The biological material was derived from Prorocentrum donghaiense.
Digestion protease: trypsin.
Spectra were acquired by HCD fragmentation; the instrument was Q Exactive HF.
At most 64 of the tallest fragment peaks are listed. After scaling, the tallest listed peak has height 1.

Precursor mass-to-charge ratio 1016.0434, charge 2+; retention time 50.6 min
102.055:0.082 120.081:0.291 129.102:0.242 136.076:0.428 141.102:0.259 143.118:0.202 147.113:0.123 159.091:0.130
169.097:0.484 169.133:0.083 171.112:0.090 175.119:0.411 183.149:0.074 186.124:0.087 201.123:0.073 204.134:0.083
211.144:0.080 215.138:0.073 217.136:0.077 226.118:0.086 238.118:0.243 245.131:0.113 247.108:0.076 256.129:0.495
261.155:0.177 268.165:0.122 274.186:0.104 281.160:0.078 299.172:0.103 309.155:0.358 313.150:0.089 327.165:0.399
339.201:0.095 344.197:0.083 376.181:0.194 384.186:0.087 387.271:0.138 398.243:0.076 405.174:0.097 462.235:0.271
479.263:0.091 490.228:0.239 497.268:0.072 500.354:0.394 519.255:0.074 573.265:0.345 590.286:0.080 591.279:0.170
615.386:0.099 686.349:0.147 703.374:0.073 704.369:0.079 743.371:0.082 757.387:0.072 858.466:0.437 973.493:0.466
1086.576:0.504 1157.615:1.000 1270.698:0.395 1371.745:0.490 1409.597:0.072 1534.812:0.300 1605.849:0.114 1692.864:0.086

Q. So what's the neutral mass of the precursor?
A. Applying (m/z − 1.00728) × 2 yields 2030.072 Da.

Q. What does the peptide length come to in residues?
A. Residue count: 19.

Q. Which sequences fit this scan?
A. GIPASAYTIALDNEDLLVR
Confidence: confident, 99%
Also possible: n/a

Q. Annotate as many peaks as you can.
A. {"102.055": "Imm-E", "136.076": "Imm-Y", "141.102": "internal PA-CO", "143.118": "a2+", "169.097": "internal PA", "171.112": "b2+", "175.119": "y1+", "183.149": "internal IP-CO", "211.144": "internal IP", "215.138": "internal TI", "238.118": "internal PAS-H2O", "256.129": "internal PAS", "268.165": "b3+", "274.186": "y2+", "327.165": "internal PASA", "339.201": "b4+", "387.271": "y3+", "479.263": "b6-H2O+", "490.228": "internal PASAY", "497.268": "b6+", "500.354": "y4+", "591.279": "internal PASAYT", "615.386": "y5+", "743.371": "b8-H2O+", "858.466": "y7+", "973.493": "y8+", "1086.576": "y9+", "1157.615": "y10+", "1270.698": "y11+", "1371.745": "y12+", "1534.812": "y13+", "1605.849": "y14+", "1692.864": "y15+"}

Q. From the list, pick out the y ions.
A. y1, y2, y3, y4, y5, y7, y8, y9, y10, y11, y12, y13, y14 and y15.

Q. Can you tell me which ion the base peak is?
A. The peak at m/z 1157.615 belongs to y10+, i.e. the last 10 residues (ALDNEDLLVR), charge 1+.